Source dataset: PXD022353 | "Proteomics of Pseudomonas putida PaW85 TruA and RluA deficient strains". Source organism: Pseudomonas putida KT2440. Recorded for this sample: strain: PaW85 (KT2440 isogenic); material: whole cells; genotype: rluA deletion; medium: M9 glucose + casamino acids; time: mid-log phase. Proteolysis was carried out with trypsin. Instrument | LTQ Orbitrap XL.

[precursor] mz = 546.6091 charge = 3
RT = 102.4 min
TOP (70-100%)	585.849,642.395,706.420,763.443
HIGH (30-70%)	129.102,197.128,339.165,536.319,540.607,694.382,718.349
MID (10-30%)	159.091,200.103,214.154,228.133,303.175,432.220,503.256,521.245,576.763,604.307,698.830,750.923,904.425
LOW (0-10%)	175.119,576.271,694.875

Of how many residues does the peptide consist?
14 residues.

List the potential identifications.
QLNIQHWNTAEGAR
Reliability: 0.99
Other candidates: none close

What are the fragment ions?
159.09 imm W; 175.12 y1; 214.15 a2; 303.18 y3; 339.17 b3-NH3; 432.22 y4; 503.26 y5; 521.25 y9++; 540.61 precursor-H2O+++; 576.27 y10-H2O++; 576.76 y10-NH3++; 604.31 y6; 718.35 y7; 904.43 y8

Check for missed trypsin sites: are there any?
No site was missed.

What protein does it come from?
Predicted Zn-dependent peptidases (PP_5113, Q88CR7), residues 63 to 76.

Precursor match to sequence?
Calculation gives m/z 546.6096, hence an error of -0.9 ppm.

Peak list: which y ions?
y1, y3, y4, y5, y6, y7, y8 and y9.